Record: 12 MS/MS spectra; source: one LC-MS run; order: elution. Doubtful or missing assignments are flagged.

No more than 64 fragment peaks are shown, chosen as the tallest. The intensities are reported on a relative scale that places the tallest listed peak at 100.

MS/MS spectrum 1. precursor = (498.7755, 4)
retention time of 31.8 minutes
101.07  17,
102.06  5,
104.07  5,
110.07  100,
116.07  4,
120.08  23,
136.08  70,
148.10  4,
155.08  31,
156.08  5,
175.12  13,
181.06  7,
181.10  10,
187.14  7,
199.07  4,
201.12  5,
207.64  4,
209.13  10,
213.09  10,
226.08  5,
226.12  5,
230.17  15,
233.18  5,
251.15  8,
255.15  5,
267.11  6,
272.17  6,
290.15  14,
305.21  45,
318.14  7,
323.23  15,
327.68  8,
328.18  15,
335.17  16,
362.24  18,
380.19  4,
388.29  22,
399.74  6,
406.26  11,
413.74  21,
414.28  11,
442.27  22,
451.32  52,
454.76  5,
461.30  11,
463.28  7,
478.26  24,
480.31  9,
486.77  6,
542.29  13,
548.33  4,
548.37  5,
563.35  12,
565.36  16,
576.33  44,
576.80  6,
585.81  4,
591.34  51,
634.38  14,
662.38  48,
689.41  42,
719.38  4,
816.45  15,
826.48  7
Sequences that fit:
1. [TMTpro]-GVDLHEQSQQNK[TMTpro] with an M+1 precursor (99%)
Monoisotopic mass: 1990.0729 Da
Backbone bonds with an ion: 10 of 11
Assigned peaks:
101.07 Q immonium
102.06 E immonium
110.07 H immonium
305.21 whole tag
362.24 b1
380.19 internal LHE
413.74 b5 2+
451.32 y1
454.76 y5 2+
461.30 b2
478.26 b6 2+
542.29 b7 2+
548.33 a3
565.36 y2
576.33 b3
576.80 b8-H2O 2+
585.81 b8 2+
689.41 b4
826.48 b5

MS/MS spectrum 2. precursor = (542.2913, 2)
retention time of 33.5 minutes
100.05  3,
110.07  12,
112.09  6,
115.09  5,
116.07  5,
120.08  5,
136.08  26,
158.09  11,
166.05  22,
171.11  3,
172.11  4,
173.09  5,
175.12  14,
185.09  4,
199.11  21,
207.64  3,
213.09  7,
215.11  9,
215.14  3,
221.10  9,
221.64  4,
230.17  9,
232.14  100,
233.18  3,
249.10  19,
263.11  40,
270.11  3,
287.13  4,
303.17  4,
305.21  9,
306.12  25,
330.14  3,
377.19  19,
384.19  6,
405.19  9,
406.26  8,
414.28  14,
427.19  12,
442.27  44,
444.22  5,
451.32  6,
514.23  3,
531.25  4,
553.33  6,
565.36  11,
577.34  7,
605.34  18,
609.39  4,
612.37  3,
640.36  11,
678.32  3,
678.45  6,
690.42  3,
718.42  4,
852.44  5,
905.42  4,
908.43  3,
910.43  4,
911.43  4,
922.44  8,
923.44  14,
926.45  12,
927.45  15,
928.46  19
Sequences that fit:
1. [TMTpro]-TFSPDGR (98%)
Monoisotopic mass: 1082.5681 Da
Error: -0.1 ppm
Backbone bonds with an ion: 5 of 6
Assigned peaks:
112.09 R-NH3 immonium
120.08 F immonium
158.09 y1-NH3
175.12 y1
215.11 y2-NH3
232.14 y2
270.11 internal PDG
305.21 whole tag
330.14 y3-NH3
406.26 b1
427.19 y4-NH3
444.22 y4
514.23 y5-NH3
531.25 y5
553.33 b2
612.37 a3
640.36 b3
678.32 y6
852.44 b5

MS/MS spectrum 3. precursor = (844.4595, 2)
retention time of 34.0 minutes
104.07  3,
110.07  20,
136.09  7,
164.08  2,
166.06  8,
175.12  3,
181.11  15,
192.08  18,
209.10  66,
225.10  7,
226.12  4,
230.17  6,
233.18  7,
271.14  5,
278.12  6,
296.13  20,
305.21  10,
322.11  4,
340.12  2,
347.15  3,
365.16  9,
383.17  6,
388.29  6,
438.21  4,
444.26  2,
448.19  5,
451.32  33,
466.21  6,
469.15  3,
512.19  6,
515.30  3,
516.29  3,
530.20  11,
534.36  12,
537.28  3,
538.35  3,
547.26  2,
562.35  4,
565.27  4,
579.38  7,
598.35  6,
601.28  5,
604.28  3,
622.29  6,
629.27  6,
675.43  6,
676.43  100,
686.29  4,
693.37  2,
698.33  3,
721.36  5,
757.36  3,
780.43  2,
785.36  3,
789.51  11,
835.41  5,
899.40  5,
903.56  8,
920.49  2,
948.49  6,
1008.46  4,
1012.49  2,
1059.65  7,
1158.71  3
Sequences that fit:
1. AHSSM[Oxidation]VGVNLPQK[TMTpro] (99%)
Monoisotopic mass: 1686.9048 Da
Error: -0.2 ppm
Backbone bonds with an ion: 11 of 12
Assigned peaks:
110.07 H immonium
181.11 a2
209.10 b2
225.10 internal HS
226.12 internal PQ
271.14 internal GVN
278.12 b3-H2O
296.13 b3
305.21 whole tag
322.11 internal SSM[Oxidation]
365.16 b4-H2O
383.17 b4
451.32 y1
466.21 b5-CH4SO
512.19 b5-H2O
530.20 b5
562.35 y2-NH3
565.27 b6-CH4SO
579.38 y2
601.28 a6
622.29 b7-CH4SO
629.27 b6
676.43 y3
686.29 b7
721.36 b8-CH4SO
757.36 a8
785.36 b8
789.51 y4
835.41 b9-CH4SO
899.40 b9
903.56 y5
948.49 b10-CH4SO
1012.49 b10
1059.65 y7
1158.71 y8

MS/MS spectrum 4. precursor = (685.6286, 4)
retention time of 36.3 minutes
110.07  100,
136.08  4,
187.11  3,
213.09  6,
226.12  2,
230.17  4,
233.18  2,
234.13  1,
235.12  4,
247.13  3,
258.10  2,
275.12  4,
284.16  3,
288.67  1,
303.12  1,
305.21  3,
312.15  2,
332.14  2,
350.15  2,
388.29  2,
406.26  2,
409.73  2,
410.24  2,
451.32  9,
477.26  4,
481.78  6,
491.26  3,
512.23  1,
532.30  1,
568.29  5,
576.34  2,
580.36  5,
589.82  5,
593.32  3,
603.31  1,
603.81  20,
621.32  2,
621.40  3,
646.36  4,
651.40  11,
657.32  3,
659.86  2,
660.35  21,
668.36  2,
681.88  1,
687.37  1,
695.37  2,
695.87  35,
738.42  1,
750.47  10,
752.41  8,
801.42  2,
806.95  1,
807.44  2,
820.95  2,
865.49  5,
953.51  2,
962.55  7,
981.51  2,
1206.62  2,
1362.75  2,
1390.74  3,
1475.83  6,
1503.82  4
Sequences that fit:
1. [TMTpro]-RDQNYPGAIAIHHPN[Deamidated]VAEK[TMTpro] (99%)
Monoisotopic mass: 2738.4749 Da
Error: +3.8 ppm
Backbone bonds with an ion: 15 of 18
Assigned peaks:
110.07 H immonium
136.08 Y immonium
213.09 internal PN[Deamidated]
226.12 internal PGA
235.12 internal HP
247.13 internal HH-CO
275.12 internal HH
288.67 b2 2+
305.21 whole tag
312.15 internal PN[Deamidated]V
350.15 internal HPN[Deamidated]
409.73 b4 2+
410.24 internal PGAIA
451.32 y1
481.78 y6 2+
491.26 b5 2+
512.23 internal PN[Deamidated]VAE
568.29 b7 2+
576.34 b2
580.36 y2
593.32 b13 3+
603.81 b8 2+
651.40 y3
660.35 b9 2+
687.37 b3-NH3
695.87 b10 2+
750.47 y4
752.41 b11 2+
801.42 b4-NH3
820.95 b12 2+
865.49 y5
953.51 a5
962.55 y6
981.51 b5
1206.62 b8
1362.75 a10
1390.74 b10
1475.83 a11
1503.82 b11

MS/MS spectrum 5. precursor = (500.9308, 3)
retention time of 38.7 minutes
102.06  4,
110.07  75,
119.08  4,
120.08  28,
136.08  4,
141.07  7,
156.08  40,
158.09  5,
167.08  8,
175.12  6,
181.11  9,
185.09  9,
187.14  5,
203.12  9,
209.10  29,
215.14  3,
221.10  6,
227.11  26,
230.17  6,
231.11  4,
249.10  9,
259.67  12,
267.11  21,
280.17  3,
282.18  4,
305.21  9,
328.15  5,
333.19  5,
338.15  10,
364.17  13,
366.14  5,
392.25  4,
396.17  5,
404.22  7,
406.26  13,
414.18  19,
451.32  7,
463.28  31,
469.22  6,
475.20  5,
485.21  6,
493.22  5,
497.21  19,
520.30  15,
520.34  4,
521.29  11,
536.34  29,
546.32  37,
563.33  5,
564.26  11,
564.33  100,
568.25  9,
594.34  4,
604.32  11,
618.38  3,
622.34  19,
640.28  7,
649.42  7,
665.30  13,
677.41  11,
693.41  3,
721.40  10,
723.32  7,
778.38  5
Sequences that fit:
1. [TMTpro]-SETVLTC[Carbamidomethyl]ATGR with an M+2 precursor (90%)
Monoisotopic mass: 1497.7782 Da
Backbone bonds with an ion: 8 of 10
Assigned peaks:
102.06 E immonium
158.09 y1-NH3
175.12 y1
305.21 whole tag
333.19 y3
392.25 b1
404.22 y4
521.29 b2
594.34 a3
604.32 b3-H2O
622.34 b3
665.30 y6
693.41 a4
721.40 b4
778.38 y7

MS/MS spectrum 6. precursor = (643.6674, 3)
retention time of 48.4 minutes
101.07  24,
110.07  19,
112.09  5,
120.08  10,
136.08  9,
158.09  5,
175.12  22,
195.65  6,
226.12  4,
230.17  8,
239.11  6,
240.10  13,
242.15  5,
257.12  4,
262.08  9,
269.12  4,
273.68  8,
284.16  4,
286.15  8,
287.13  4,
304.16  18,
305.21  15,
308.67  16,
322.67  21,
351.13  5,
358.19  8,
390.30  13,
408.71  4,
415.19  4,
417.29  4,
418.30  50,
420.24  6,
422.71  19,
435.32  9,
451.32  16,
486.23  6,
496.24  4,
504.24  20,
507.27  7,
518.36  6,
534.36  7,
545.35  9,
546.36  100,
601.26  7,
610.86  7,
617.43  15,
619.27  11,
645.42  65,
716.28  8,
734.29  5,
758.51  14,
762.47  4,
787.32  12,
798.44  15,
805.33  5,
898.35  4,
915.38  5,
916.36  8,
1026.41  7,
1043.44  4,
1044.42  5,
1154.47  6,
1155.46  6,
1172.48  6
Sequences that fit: not identified

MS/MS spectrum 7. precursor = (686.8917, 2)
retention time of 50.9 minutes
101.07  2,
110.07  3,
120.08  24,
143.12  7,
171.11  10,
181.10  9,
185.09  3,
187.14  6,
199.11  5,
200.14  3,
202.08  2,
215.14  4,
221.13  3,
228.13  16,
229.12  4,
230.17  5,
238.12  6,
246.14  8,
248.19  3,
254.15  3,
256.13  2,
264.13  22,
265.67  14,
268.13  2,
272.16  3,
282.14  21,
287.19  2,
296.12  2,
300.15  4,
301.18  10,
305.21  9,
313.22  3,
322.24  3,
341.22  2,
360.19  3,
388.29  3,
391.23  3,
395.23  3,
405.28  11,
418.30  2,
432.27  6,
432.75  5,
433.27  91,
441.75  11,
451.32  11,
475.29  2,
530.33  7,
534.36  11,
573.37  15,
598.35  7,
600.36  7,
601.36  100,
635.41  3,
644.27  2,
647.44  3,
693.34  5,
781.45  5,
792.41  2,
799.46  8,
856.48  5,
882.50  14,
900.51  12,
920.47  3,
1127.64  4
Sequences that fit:
1. [TMTpro]-QPAPTTIGGLN (99%)
Monoisotopic mass: 1371.7683 Da
Error: +0.4 ppm
Backbone bonds with an ion: 7 of 10
Assigned peaks:
101.07 Q immonium
143.12 internal IG-CO
171.11 internal IG
181.10 internal PT-H2O
187.14 internal TI-CO
199.11 internal PT
215.14 internal TI
228.13 y2-H2O
229.12 y2-NH3
246.14 y2
254.15 internal TIG-H2O
272.16 internal TIG
282.14 internal PTT-H2O
300.15 internal PTT
305.21 whole tag
341.22 internal IGGL
360.19 y4
405.28 a1
433.27 b1
530.33 b2
573.37 a3
601.36 b3
781.45 b5-H2O
799.46 b5
882.50 b6-H2O
900.51 b6
1127.64 b9

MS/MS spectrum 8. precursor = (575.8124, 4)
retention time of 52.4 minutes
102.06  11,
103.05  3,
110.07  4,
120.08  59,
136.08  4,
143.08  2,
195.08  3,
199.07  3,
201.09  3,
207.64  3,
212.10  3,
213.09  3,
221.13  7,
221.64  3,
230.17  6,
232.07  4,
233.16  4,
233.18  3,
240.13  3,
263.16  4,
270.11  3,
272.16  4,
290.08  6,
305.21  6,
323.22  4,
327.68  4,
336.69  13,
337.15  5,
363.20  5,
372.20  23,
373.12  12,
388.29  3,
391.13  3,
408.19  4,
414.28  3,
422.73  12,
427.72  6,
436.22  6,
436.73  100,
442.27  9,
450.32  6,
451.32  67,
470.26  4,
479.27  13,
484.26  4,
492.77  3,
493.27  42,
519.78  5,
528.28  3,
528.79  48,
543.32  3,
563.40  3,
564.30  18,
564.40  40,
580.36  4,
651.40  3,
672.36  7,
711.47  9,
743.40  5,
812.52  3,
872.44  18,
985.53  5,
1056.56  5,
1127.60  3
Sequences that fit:
1. [TMTpro]-HTEAEIAAAC[Carbamidomethyl]ETFLK[TMTpro] with an M+1 precursor (99%)
Monoisotopic mass: 2298.2175 Da
Backbone bonds with an ion: 12 of 14
Assigned peaks:
102.06 E immonium
110.07 H immonium
120.08 F immonium
143.08 internal AA
201.09 internal EA
221.64 b1 2+
232.07 internal AC[Carbamidomethyl]
263.16 b2-H2O 2+
272.16 b2 2+
290.08 internal C[Carbamidomethyl]E
305.21 whole tag
327.68 b3-H2O 2+
336.69 b3 2+
363.20 b4-H2O 2+
372.20 b4 2+
373.12 internal C[Carbamidomethyl]ET-H2O
391.13 internal C[Carbamidomethyl]ET
414.28 a1
427.72 b5-H2O 2+
436.73 b5 2+
442.27 b1
451.32 y1
484.26 b6-H2O 2+
493.27 b6 2+
519.78 b7-H2O 2+
528.79 b7 2+
543.32 b2
564.30 b8 2+
564.40 y2
672.36 b3
711.47 y3
743.40 b4
812.52 y4
872.44 b5
985.53 b6
1056.56 b7
1127.60 b8

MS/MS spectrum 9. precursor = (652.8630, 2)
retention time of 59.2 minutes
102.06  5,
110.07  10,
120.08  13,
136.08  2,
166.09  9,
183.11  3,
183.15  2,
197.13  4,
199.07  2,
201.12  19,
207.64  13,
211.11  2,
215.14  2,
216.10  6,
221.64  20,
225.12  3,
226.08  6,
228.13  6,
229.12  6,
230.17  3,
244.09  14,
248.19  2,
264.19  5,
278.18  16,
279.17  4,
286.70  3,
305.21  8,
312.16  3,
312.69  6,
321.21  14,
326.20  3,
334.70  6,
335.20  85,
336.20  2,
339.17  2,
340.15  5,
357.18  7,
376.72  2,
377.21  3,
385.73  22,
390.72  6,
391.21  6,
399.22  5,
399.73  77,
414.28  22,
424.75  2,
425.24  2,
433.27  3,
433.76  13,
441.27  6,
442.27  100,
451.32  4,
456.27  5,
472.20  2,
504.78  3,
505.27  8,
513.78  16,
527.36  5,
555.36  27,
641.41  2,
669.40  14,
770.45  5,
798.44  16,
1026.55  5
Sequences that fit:
1. [TMTpro]-HLNEIDLF (99%)
Monoisotopic mass: 1303.7097 Da
Error: +1.3 ppm
Backbone bonds with an ion: 7 of 7
Assigned peaks:
102.06 E immonium
110.07 H immonium
120.08 F immonium
166.09 y1
201.12 internal ID-CO
216.10 internal NE-CO
226.08 internal NE-H2O
228.13 internal LN
229.12 internal ID
244.09 internal NE
279.17 y2
305.21 whole tag
339.17 internal LNE-H2O
357.18 internal LNE
390.72 b4-H2O 2+
391.21 b4-NH3 2+
399.73 b4 2+
414.28 a1
442.27 b1
456.27 b5 2+
472.20 internal NEID
504.78 b6-H2O 2+
505.27 b6-NH3 2+
513.78 b6 2+
527.36 a2
555.36 b2
641.41 a3
669.40 b3
770.45 a4
798.44 b4
1026.55 b6

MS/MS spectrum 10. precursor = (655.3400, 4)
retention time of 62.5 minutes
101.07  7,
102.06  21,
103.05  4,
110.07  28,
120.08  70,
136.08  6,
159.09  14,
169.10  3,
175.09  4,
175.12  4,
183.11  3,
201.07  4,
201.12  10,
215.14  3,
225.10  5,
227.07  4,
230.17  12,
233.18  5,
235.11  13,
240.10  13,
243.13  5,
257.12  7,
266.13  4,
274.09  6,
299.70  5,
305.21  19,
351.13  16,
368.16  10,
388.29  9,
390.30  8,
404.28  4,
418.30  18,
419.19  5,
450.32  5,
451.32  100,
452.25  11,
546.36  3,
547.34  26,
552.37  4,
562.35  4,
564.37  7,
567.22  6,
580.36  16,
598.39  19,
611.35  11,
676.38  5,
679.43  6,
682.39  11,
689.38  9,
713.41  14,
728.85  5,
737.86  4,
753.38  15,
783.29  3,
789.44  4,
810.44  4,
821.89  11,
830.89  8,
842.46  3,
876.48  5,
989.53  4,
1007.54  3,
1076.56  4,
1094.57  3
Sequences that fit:
1. [TMTpro]-M[Oxidation]VSDINNAWGC[Carbamidomethyl]LEQVEK[TMTpro] with an M+1 precursor (65%)
Assigned peaks:
101.07 Q immonium
102.06 E immonium
159.09 W immonium
305.21 whole tag
451.32 y1
452.25 b1
562.35 y2-H2O
580.36 y2
679.43 y3
689.38 b4-CH4SO
753.38 b4

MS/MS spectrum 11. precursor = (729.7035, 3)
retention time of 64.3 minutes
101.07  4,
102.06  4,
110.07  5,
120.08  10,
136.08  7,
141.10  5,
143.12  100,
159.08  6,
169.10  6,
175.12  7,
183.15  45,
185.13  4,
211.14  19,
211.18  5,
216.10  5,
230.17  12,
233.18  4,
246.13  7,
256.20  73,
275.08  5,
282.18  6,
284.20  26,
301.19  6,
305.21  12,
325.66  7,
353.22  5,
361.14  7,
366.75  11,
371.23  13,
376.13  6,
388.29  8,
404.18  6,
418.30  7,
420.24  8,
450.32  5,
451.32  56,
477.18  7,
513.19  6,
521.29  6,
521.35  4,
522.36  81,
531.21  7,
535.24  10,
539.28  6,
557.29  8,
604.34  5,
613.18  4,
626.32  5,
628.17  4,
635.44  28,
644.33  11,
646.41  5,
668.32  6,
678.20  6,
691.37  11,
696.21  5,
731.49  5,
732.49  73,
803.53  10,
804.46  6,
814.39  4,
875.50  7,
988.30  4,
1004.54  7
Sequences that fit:
1. [TMTpro]-DTM[Oxidation]SDQALEALSASLGTR with an M+1 precursor (90%)
Monoisotopic mass: 2185.0857 Da
Backbone bonds with an ion: 9 of 17
Assigned peaks:
101.07 Q immonium
102.06 E immonium
175.12 y1
305.21 whole tag
420.24 b1
521.29 b2
604.34 y6
668.32 b3
691.37 y7
804.46 y8
875.50 y9
1004.54 y10

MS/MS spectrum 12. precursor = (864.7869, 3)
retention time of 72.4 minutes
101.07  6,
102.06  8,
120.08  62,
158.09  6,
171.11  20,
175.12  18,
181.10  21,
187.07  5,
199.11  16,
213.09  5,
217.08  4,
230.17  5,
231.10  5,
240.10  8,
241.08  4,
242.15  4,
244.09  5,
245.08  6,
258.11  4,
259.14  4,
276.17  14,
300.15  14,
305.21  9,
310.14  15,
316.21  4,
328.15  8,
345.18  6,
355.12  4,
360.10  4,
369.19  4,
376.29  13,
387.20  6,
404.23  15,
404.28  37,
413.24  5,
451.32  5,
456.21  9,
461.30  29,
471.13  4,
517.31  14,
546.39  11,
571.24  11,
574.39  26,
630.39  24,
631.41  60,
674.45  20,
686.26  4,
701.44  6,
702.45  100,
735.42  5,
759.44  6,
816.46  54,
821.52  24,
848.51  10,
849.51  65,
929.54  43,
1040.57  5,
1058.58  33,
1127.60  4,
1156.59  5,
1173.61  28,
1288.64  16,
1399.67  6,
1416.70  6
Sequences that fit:
1. [TMTpro]-VGIGAFPTEQDN[Deamidated]EIGELLQTR (99%)
Monoisotopic mass: 2591.3404 Da
Error: -0.6 ppm
Backbone bonds with an ion: 18 of 20
Assigned peaks:
101.07 Q immonium
102.06 E immonium
120.08 F immonium
158.09 y1-NH3
171.11 internal GI
175.12 y1
181.10 internal PT-H2O
187.07 internal GE
199.11 internal PT
213.09 internal TE-H2O
217.08 internal N[Deamidated]E-CO
231.10 internal TE
240.10 internal EQ-H2O
242.15 internal LQ
244.09 internal QD
245.08 internal N[Deamidated]E
258.11 internal EQ
259.14 y2-NH3
276.17 y2
300.15 internal EIG
305.21 whole tag
310.14 internal PTE-H2O
328.15 internal PTE
360.10 internal DN[Deamidated]E
376.29 a1
387.20 y3-NH3
404.23 y3
404.28 b1
413.24 internal IGEL
456.21 internal PTEQ
461.30 b2
517.31 y4
546.39 a3
571.24 internal PTEQD
574.39 b3
630.39 y5
631.41 b4
674.45 a5
686.26 internal PTEQDN[Deamidated]
702.45 b5
759.44 y6
816.46 y7
821.52 a6
849.51 b6
929.54 y8
1040.57 y9-H2O
1058.58 y9
1156.59 y10-NH3
1173.61 y10
1288.64 y11
1399.67 y12-NH3
1416.70 y12

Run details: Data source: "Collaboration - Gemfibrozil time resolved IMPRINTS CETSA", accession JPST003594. Sample: Homo sapiens. Experimental condition: strain: PC3; fraction: 7. Digested with trypsin. Mass spectrometer: Q Exactive. Fragmentation method: HCD.